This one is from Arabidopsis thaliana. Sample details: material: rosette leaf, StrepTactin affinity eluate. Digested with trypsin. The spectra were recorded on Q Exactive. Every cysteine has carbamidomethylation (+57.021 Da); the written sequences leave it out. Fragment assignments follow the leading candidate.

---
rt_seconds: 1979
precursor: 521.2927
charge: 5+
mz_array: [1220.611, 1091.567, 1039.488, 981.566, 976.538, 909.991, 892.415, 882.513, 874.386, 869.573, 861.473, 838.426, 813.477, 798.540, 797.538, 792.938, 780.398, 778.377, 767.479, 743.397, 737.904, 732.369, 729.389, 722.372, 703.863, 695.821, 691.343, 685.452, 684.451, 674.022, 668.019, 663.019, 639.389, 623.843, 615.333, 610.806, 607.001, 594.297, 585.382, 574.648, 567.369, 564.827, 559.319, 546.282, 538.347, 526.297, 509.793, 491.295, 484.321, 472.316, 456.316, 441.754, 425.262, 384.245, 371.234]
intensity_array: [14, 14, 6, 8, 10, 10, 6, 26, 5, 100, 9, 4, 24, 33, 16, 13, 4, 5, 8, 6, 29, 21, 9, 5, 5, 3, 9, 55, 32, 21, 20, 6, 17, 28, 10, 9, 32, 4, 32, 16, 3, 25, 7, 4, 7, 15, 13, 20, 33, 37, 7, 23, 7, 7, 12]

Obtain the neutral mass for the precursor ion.
Result 2601.427 Da; calc: (m/z − 1.00728) × 5.

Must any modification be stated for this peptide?
None to report.

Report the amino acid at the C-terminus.
Lysine, i.e. K.

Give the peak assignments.
371.234 → b3
384.245 → y6++
441.754 → y7++
456.316 → a4
484.321 → b4
491.295 → y8++
509.793 → b9++
526.297 → y4
559.319 → b10++
564.827 → y9++
574.648 → y14+++
607.001 → y15+++
615.333 → b11-NH3++
623.843 → b11++
639.389 → y5
674.022 → y17+++
691.343 → internal PHVELD
729.389 → b13-NH3++
737.904 → b13++
743.397 → y12++
767.479 → y6
792.938 → y13++
861.473 → y14++
882.513 → y7
909.991 → y15++
981.566 → y8

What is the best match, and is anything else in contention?
KLELVNSPHVELDFVDKIHEIK (99%)

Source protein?
Emb1703 (AXX17_At3g56080, A0A178VIL5), residues 331 to 352; the same sequence is also encoded elsewhere (other genes: 1).

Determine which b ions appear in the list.
b3, b4, b9, b10, b11 and b13.

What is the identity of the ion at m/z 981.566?
It is y8 at m/z 981.566: the last 8 residues (VDKIHEIK), charge 1+.